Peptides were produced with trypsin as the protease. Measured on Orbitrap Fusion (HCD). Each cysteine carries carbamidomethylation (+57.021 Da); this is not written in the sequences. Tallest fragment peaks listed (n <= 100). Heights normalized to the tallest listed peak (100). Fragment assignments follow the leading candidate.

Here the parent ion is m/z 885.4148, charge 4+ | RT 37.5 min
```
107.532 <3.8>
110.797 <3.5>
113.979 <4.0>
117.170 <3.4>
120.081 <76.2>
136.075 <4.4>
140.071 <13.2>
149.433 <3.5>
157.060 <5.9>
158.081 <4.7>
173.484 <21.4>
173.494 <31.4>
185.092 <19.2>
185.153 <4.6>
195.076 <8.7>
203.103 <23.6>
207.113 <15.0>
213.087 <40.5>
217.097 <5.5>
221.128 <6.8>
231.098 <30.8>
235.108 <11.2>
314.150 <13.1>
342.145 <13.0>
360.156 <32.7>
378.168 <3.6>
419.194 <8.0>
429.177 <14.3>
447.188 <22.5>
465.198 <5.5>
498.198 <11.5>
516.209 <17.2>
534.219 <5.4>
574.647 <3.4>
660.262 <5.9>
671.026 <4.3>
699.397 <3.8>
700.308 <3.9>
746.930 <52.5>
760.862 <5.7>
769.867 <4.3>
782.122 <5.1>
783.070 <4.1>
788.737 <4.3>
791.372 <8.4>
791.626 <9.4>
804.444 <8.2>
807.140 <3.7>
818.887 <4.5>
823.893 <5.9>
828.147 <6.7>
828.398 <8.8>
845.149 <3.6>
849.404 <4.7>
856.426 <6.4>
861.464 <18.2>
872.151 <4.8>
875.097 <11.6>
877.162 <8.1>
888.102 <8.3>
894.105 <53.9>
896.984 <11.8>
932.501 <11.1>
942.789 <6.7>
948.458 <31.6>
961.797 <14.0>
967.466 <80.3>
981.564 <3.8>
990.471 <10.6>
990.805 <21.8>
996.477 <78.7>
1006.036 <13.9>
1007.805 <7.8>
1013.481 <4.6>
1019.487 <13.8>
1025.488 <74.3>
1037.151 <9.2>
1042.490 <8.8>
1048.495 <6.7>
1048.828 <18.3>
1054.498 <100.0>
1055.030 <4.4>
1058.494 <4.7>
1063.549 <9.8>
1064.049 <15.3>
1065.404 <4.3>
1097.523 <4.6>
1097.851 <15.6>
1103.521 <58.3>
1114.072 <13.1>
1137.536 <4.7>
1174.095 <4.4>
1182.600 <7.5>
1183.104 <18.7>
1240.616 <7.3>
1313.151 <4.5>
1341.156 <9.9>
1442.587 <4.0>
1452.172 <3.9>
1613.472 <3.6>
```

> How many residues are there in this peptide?
The peptide has 34 residues.

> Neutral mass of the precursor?
Subtract 1.00728 from the m/z and multiply the result by 4: 3537.630 Da.

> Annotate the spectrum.
* 699.40 = y6
* 981.56 = y9
* 746.93 = y14++
* 804.44 = y15++
* 861.46 = y16++
* 574.65 = y16+++
* 896.98 = y17++
* 932.50 = y18++
* 1006.04 = y19++
* 671.03 = y19+++
* 1063.55 = y20++
* 1114.07 = y21++
* 1182.60 = y22++
* 788.74 = y22+++
* 875.10 = y25+++
* 894.11 = y26+++
* 948.46 = y27+++
* 967.47 = y28+++
* 996.48 = y29+++
* 1025.49 = y30+++
* 1054.50 = y31+++
* 1103.52 = y32+++
* 231.10 = b2
* 378.17 = b3
* 465.20 = b4
* 1055.03 = y20-NH3++
* 1174.10 = y22-NH3++
* 213.09 = b2-H2O
* 360.16 = b3-H2O
* 447.19 = b4-H2O
* 534.22 = b5-H2O
* 203.10 = a2
* 207.11 = internal-FS-CO
* 217.10 = internal-FS-H2O
* 235.11 = internal-FS
* 120.08 = imm(F)
* 136.08 = imm(Y)
* 1064.05 = y20++ M+1
* 1183.10 = y22++ M+1

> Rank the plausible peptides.
1) ETFSSSGYGGSDHTDFAANDGGQRLPGKGWIAPR, secure, 99%

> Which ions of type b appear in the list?
b2, b3 and b4.